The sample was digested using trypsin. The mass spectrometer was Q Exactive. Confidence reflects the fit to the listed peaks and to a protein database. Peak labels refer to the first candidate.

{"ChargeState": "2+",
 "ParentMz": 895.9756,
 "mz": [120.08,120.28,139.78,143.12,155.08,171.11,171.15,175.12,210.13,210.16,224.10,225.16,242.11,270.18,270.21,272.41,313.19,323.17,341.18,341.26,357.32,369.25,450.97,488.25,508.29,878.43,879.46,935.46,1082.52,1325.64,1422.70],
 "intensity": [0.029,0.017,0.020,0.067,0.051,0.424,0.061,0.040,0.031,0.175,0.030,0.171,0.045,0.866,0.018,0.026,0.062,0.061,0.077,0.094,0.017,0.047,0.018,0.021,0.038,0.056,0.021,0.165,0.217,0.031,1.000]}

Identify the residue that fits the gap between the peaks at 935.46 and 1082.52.
The difference is 147.06, which corresponds to phenylalanine (F), residue mass 147.07.

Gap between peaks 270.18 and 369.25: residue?
Difference 99.07, in line with valine (V) (residue mass 99.07).

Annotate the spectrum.
imm(F) (120.08), a2 (143.12), internal PG (155.08), b2 (171.11), y1 (175.12), internal PGS-H2O (224.10), internal PGS (242.11), b3 (270.18), internal VPGS (341.18), a4 (341.26), b4 (369.25), internal PGSVF (488.25), y4 (508.29), y8 (878.43), y9 (935.46), y10 (1082.52), y13 (1325.64), y14 (1422.70)

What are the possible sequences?
VAVVPGSVFGPSGEGYIR
Certainty: 99%
Also possible: n/a

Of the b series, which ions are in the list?
b2, b3 and b4.